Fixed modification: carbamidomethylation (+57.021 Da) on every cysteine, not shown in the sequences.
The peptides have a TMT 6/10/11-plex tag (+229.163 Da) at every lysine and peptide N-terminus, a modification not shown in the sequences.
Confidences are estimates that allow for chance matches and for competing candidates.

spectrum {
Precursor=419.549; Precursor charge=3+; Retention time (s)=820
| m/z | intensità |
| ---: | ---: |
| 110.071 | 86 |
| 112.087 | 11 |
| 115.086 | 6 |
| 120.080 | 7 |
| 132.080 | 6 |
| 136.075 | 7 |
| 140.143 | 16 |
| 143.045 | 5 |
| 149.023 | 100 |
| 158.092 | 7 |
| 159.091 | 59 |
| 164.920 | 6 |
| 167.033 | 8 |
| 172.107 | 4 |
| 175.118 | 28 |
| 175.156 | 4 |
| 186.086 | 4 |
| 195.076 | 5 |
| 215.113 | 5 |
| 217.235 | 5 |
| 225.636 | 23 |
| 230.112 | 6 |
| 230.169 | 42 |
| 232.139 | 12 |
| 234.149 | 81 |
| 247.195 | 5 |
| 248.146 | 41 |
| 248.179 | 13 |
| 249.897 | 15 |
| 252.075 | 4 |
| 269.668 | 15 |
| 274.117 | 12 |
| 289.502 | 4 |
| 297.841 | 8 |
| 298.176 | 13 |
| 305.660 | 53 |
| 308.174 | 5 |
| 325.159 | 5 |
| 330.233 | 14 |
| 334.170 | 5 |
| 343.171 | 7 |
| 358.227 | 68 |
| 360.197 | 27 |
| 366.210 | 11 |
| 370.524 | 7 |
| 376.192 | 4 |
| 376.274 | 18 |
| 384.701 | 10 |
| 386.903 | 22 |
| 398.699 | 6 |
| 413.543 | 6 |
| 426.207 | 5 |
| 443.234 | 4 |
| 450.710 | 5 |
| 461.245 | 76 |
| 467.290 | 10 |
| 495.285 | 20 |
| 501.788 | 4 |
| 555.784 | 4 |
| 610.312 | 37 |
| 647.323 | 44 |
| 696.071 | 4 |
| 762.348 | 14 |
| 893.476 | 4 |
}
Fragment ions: 110.071 [immonium H], 112.087 [immonium R-NH3], 158.092 [y1-NH3+], 159.091 [immonium W], 175.118 [y1+], 186.086 [internal-QG], 215.113 [y2-NH3+], 230.112 [internal-TQ], 230.169 [cleaved tag], 232.139 [y2+], 248.146 [b2++], 305.660 [b3++], 330.233 [a1+], 343.171 [y3-NH3+], 358.227 [b1+], 360.197 [y3+], 398.699 [b4++], 413.543 [prec-H2O+++], 443.234 [y4-H2O+], 461.245 [y4+], 467.290 [a2+], 495.285 [b2+], 610.312 [b3+], 647.323 [y5+], 762.348 [y6+]
Sequence: QHDWTQGR (confidence 99%)
Theoretical neutral mass: 1255.6261 Da
Cleavages seen: 7 of 7
Protein match: Large ribosomal subunit protein uL22 (rpl17, Q7T1K0)
Location: 75-82
Organism: Danio rerio
Observed mass: 1255.625 Da
Stretches of unproven order: none

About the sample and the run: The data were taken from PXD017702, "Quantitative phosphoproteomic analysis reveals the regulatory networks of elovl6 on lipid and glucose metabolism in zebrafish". Source organism: Danio rerio. The sample: material: liver; extract: IMAC phosphopeptide enrichment; tmt mix: wild type and elovl6 knockout livers. Protein cleavage by trypsin. The peptide ions were fragmented by HCD; the mass spectrometer was Q Exactive Plus.